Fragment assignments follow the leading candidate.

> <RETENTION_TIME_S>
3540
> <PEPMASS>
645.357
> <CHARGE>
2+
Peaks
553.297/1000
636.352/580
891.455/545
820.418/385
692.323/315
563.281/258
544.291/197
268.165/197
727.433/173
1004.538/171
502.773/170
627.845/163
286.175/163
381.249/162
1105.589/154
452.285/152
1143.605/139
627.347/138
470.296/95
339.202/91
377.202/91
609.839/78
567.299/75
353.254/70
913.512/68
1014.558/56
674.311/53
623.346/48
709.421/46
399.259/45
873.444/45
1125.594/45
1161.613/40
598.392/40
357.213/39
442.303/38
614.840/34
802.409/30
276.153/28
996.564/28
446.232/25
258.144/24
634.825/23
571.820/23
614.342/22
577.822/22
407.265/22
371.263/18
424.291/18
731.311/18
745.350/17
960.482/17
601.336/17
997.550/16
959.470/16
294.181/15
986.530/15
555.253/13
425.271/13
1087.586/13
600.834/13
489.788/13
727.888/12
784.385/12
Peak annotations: 276.153 = y2, 377.202 = y3, 563.281 = y4, 692.323 = y5, 820.418 = y6, 891.455 = y7, 446.232 = y7^2, 1004.538 = y8, 502.773 = y8^2, 1105.589 = y9, 553.297 = y9^2, 609.839 = y10^2, 286.175 = b3, 399.259 = b4, 470.296 = b5, 598.392 = b6, 727.433 = b7, 913.512 = b8, 1014.558 = b9, 1143.605 = b10, 258.144 = y2-H2O, 674.311 = y5-H2O, 802.409 = y6-H2O, 873.444 = y7-H2O, 986.530 = y8-H2O, 544.291 = y9-H2O^2, 600.834 = y10-H2O^2, 268.165 = b3-H2O, 381.249 = b4-H2O, 452.285 = b5-H2O, 709.421 = b7-H2O, 1125.594 = b10-H2O, 371.263 = a4, 442.303 = a5, 636.352 = p-H2O^2, 601.336 = y10-H2O^2 iso1
Suggested sequence: ALTIAKEWTEK
Match probability: 99%
Modified residues: none
Chemical formula: C59H96N14O18
Intensity explained: 85%
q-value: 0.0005
Precursor neutral mass: 1288.699 Da

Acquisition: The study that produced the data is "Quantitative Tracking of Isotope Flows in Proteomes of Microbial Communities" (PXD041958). Sample details: organism: acid mine drainage microbial community; material: biofilm; time: time point 0; setting: laboratory bioreactor, 40 °C, aerobic. Digestion of the proteins employed trypsin. Measured on LTQ Orbitrap Velos (CID).